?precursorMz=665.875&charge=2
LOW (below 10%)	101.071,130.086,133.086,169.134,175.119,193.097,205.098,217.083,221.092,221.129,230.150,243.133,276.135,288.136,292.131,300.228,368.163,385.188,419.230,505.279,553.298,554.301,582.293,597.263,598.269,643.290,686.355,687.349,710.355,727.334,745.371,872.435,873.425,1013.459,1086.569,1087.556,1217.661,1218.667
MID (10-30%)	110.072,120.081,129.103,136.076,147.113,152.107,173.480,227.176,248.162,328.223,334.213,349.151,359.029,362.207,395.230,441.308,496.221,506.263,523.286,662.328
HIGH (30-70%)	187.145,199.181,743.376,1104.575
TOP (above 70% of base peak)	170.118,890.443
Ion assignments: 147.11 = y1 +K, 248.16 = y2 +T, 395.23 = y3 +F, 523.29 = y4 +Q, 686.36 = y5 +Y, 743.38 = y6 +G, 890.44 = y7 +F, 1104.58 = y8 +K[hydroxyisobutyryl], 1217.66 = y9 +L, 227.18 = b2 +IL, 441.31 = b3 +K[hydroxyisobutyryl], 129.10 = y1-18, 130.09 = y1-17, 230.15 = y2-18, 505.28 = y4-18, 506.26 = y4-17, 872.44 = y7-18, 873.43 = y7-17, 1086.57 = y8-18, 1087.56 = y8-17, 199.18 = a2, 193.10 = internal-GY-28, 205.10 = internal-FG, 221.09 = internal-GY, 276.14 = internal-QF, 292.13 = internal-YQ, 300.23 = internal-LK[hydroxyisobutyryl]-28, 328.22 = internal-LK[hydroxyisobutyryl], 334.21 = internal-K[hydroxyisobutyryl]F-28, 349.15 = internal-GYQ, 362.21 = internal-K[hydroxyisobutyryl]F, 368.16 = internal-FGY, 419.23 = internal-K[hydroxyisobutyryl]FG, 496.22 = internal-FGYQ, 582.29 = internal-K[hydroxyisobutyryl]FGY, 101.07 = immonium Q, 120.08 = immonium F, 136.08 = immonium Y, 1218.67 = y9 iso1
Leading candidate: ILK[hydroxyisobutyryl]FGYQFTK (0.90)
Modified residues: hydroxyisobutyrylation on K3
Monoisotopic mass: 1329.7333 Da

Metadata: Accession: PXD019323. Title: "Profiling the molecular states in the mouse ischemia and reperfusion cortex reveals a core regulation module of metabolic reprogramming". The sample derives from Mus musculus. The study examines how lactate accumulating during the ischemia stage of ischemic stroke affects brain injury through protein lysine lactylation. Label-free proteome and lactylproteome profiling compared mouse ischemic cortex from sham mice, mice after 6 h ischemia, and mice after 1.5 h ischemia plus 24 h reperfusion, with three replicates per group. Protease: trypsin. How were the spectra acquired? On Q Exactive Plus, using HCD.